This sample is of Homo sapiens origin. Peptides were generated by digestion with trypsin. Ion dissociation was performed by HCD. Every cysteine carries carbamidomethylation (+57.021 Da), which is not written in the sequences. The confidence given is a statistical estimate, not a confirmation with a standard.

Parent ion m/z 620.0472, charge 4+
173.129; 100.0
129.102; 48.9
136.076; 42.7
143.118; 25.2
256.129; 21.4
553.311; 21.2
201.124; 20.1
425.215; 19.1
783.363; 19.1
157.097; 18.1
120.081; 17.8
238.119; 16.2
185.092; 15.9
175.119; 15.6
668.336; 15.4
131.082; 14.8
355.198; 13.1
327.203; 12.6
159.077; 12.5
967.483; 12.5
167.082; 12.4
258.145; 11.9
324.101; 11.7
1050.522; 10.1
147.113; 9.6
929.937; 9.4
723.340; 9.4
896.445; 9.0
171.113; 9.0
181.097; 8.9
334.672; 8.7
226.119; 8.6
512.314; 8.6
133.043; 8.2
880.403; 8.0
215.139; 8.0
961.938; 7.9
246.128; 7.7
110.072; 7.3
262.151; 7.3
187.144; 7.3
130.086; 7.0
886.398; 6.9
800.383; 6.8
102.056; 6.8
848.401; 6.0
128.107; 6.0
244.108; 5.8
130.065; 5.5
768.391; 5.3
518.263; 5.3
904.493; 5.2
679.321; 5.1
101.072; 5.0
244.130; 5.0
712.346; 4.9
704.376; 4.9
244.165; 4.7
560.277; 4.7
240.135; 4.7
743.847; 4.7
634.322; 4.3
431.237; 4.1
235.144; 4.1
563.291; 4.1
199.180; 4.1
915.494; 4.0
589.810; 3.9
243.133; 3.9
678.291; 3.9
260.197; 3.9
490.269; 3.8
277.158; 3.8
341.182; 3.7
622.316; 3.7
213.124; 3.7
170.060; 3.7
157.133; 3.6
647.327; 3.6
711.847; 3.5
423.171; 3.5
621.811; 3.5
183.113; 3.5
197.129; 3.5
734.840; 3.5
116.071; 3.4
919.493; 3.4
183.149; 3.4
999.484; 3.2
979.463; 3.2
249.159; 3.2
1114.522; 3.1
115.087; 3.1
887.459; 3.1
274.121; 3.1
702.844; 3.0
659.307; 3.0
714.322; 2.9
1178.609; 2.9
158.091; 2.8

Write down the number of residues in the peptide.
Peptide length = 21 residues.

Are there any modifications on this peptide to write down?
Yes. Modification list: oxidation on M13.

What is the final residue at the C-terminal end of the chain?
R, arginine.

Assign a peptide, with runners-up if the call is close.
SLPSAVYCIEDKM[Oxidation]AIDDKYSR
Conf.: almost certain, 99%

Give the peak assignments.
a2 = 173.129 | Imm-Y = 136.076 | internal-PSA = 256.129 | y4 = 553.311 | b2 = 201.124 | y3 = 425.215 | y6 = 783.363 | internal-PSA-H2O = 238.119 | y1 = 175.119 | y5 = 668.336 | internal-PSAV = 355.198 | y8 = 967.483 | internal-SAV = 258.145 | y9-CH4SO = 1050.522 | y15-CH4SO²⁺ = 929.937 | y7 = 896.445 | y5²⁺ = 334.672 | Imm-C(cam) = 133.043 | y14²⁺ = 880.403 | y15²⁺ = 961.938 | y2 = 262.151 | y13²⁺ = 800.383 | Imm-E = 102.056 | y14-CH4SO²⁺ = 848.401 | y13-CH4SO²⁺ = 768.391 | internal-PSAVY = 518.263 | y11²⁺ = 679.321 | y12-CH4SO²⁺+i = 712.346 | internal-SAV-H2O = 240.135 | y12²⁺ = 743.847 | y10-CH4SO²⁺ = 589.810 | internal-PSAVYC = 678.291 | y4²⁺ = 277.158 | y10²⁺+i = 622.316 | y11-CH4SO²⁺ = 647.327 | y12-CH4SO²⁺ = 711.847 | internal-VYC = 423.171 | y10²⁺ = 621.811 | b2-H2O = 183.113 | y12-H2O²⁺ = 734.840 | y9 = 1114.522 | y10-CH4SO = 1178.609 | y1-NH3 = 158.091